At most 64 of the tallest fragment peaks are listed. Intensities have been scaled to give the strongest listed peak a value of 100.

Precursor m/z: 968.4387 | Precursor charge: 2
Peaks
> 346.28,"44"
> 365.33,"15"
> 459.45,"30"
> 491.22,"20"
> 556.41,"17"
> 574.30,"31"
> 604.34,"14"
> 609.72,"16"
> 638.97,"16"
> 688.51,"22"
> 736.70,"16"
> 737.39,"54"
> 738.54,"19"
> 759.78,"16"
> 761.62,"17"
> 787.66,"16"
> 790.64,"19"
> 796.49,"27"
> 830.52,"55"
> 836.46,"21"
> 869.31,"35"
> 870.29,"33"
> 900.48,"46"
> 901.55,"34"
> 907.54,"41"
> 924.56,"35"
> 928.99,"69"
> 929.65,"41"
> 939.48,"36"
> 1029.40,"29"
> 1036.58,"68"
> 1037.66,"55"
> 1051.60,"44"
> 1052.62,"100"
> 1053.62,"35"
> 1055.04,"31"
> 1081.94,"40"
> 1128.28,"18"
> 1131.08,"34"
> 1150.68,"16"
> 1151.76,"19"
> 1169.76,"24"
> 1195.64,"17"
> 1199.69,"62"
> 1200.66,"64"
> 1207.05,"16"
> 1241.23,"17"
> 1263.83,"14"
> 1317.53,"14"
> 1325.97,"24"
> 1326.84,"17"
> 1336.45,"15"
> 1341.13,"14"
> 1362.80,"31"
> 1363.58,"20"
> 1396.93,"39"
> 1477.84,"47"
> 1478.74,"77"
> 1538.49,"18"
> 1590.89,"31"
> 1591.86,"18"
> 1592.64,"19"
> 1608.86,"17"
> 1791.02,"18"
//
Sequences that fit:
1. [Delta:H(2)C(2)]-TAFIDYYEM[Oxidation]DDALQAK (0.70)
Annotation:
mz,ion
907.54,y8+
1036.58,y9+
1199.69,y10+
1362.80,y11+
1477.84,y12+
1590.89,y13+
574.30,b5+
737.39,b6+
900.48,b7+
556.41,b5-H2O+
346.28,y3+ or b3+
459.45,y4+ or b4+
738.54,b6+ M+1
901.55,b7+ M+1
1037.66,y9+ M+1
1591.86,y13+ M+1

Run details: Origin (species): Arabidopsis thaliana. The digest was prepared with trypsin. Instrument = LTQ Orbitrap Velos. Expect fragment mass errors of up to 0.5 m/z.